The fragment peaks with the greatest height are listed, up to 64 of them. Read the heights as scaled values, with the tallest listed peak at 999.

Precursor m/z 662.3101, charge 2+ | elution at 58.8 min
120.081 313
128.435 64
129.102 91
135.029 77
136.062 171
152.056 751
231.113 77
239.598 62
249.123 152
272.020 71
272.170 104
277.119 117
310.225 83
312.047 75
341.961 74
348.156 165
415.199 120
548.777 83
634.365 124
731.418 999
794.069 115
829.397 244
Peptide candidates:
- EFAFPPPVS[+79.9663]PR (prob. 0.99)
Elemental formula: C60H87N14O18P; Error: -0.3 ppm; Share of listed intensity explained: 57%; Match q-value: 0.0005; Protein: E3 ubiquitin-protein ligase CBL-B (CBLB, Q13191); Protein positions: 969-979; Protein's organism: Homo sapiens; Observed mass: 1322.606 Da; Order taken from the database: E1-F2, P5-S9, P10-R11
Identified fragments:
120.081 313 "immonium F"
128.435 64 "none"
129.102 91 "none"
135.029 77 "none"
136.062 171 "none"
152.056 751 "none"
231.113 77 "none"
239.598 62 "none"
249.123 152 "a2"
272.020 71 "none"
272.170 104 "y2"
277.119 117 "b2"
310.225 83 "none"
312.047 75 "none"
341.961 74 "none"
348.156 165 "b3"
415.199 120 "y7^2+"
548.777 83 "none"
634.365 124 "y6-98"
731.418 999 "y7-98"
794.069 115 "none"
829.397 244 "y7"

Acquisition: The analysed material came from Homo sapiens. Sample conditions: material: cancer cell line. Protease for the digest: trypsin. Mass spectrometer used: Q Exactive Plus.